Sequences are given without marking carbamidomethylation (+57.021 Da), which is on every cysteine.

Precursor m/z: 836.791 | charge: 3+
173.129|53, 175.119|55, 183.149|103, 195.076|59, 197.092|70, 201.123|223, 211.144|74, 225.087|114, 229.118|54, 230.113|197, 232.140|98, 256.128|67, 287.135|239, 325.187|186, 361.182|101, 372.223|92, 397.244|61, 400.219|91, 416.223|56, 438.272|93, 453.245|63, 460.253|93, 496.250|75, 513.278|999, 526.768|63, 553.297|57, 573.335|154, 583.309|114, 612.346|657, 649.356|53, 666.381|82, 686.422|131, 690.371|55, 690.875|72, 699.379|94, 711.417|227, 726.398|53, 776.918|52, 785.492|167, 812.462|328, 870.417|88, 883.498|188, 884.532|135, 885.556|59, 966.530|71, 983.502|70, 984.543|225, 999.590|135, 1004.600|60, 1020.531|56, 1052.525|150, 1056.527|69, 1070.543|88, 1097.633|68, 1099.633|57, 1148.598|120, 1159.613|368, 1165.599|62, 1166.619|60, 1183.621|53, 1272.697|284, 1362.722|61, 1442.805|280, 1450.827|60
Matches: {"DIPINISETDLSLLTATVVPPSGR": 0.99}
Modifications: none
Theoretical neutral mass: 2507.3483 Da
Cleavages seen: 14 of 23
Protein's organism: Homo sapiens
Observed mass: 2507.351 Da
Fragment annotation:
175.119  y(1)
183.149  int. IP-CO
201.123  a(2)
211.144  int. IP
229.118  b(2)
232.140  y(2)
325.187  int. PIN
397.244  int. TVVP
416.223  y(4)
438.272  int. IPIN
496.250  y(5)-NH3
513.278  y(5)
553.297  b(5)
612.346  y(6)
649.356  b(6)-NH3
666.381  b(6)
711.417  y(7)
812.462  y(8)
883.498  y(9)
966.530  y(10)-H2O
983.502  b(9)
984.543  y(10)
1097.633  y(11)

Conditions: The sample was prepared from Homo sapiens. Conditions of this sample: material: peripheral blood mononuclear cell nuclear extract; treatment: none (nuclear proteome); extract: nuclear extract, FASP digest; method: label-free, UPS2 spike-in. Ion dissociation was performed by HCD.